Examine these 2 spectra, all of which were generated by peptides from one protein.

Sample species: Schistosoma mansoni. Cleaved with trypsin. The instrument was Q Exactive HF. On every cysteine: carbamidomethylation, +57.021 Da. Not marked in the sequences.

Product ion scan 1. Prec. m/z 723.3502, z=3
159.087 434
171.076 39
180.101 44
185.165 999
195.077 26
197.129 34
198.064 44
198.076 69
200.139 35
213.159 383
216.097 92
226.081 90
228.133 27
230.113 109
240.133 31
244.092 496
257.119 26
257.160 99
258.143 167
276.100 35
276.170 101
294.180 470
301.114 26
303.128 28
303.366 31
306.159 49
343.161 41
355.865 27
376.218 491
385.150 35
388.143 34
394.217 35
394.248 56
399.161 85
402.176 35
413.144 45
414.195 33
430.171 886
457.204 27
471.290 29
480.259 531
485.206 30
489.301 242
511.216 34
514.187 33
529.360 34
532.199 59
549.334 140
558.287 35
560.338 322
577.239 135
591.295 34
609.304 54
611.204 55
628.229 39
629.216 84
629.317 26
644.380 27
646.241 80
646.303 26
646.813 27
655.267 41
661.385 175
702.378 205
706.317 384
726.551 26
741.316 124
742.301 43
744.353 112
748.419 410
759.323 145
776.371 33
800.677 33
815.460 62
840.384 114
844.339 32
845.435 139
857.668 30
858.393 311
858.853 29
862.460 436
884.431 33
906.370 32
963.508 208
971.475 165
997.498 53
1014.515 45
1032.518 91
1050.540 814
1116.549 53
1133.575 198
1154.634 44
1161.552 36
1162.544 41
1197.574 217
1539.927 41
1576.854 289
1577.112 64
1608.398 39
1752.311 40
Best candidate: LVSGSGGADNLM[+15.9949]STNSTALTQK
Confidence: 99%
Lower-ranked matches: none found
Assigned peaks: 180.101 y3-NH3^2+, 185.165 a2, 200.139 internal-NL-CO, 213.159 b2, 216.097 internal-TN, 228.133 internal-NL, 230.113 internal-TQ, 244.092 internal-GAD, 257.160 y2-H2O, 258.143 y2-NH3, 301.114 internal-ADN, 303.128 internal-STN, 343.161 internal-DNL, 376.218 y3, 414.195 internal-ADNL, 471.290 y4-H2O, 489.301 y4, 558.287 b7, 560.338 y5, 629.317 b8, 661.385 y6, 744.353 b9, 748.419 y7, 840.384 b10-H2O, 845.435 y8-NH3, 858.393 b10, 862.460 y8, 963.508 y9, 971.475 b11, 1050.540 y10, 1133.575 y11-CH4SO, 1197.574 y11

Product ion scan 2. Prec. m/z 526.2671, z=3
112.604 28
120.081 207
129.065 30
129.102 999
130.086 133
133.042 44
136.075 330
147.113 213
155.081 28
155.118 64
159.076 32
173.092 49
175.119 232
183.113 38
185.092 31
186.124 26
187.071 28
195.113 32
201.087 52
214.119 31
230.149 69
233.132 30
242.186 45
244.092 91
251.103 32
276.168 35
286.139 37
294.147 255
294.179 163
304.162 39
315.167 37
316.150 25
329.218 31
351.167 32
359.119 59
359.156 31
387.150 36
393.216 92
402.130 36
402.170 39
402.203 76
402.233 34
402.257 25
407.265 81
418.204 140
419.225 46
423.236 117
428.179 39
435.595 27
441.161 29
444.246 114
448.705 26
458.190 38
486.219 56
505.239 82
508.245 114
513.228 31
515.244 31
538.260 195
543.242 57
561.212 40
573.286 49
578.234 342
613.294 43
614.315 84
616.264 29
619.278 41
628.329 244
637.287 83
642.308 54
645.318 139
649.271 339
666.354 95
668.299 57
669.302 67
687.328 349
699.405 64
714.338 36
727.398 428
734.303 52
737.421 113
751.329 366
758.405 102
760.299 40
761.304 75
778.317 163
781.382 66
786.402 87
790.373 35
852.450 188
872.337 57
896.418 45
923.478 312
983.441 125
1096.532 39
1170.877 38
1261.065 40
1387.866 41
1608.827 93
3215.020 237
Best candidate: LKAEGEVVNEDVM[+15.9949]K
Confidence: 99%
Lower-ranked matches: none found
Assigned peaks: 129.102 y1-H2O, 130.086 y1-NH3, 147.113 y1, 230.149 y2-CH4SO, 242.186 b2, 286.139 internal-GEV, 294.147 y2, 329.218 y3-CH4SO, 359.119 internal-NED, 387.150 internal-AEGE, 393.216 y3, 444.246 y4-CH4SO, 458.190 internal-VNED, 508.245 y4, 573.286 y5-CH4SO, 619.278 y5-H2O, 628.329 b6, 637.287 y5, 687.328 y6-CH4SO, 699.405 a7, 727.398 b7, 734.303 y6-NH3, 751.329 y6, 786.402 y7-CH4SO, 923.478 b9-NH3
Probable co-eluting peptide: KGESQTTM[+15.9949]ELSDDKDFTR/4 at m/z 526.74, with 175.119 y1, 186.124 b2, 276.168 y2, 315.167 b3, 423.236 y3, 538.260 y4, 666.354 y5, 781.382 y6, 983.441 y8, 1096.532 y9

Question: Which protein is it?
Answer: Coatomer subunit delta (A0A5K4F7M2).

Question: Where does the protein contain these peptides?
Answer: LKAEGEVVNEDVMK (259-272), LVSGSGGADNLMSTNSTALTQK (273-294).

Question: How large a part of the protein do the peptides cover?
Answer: Residue count: 36 covered of 551 total (7%).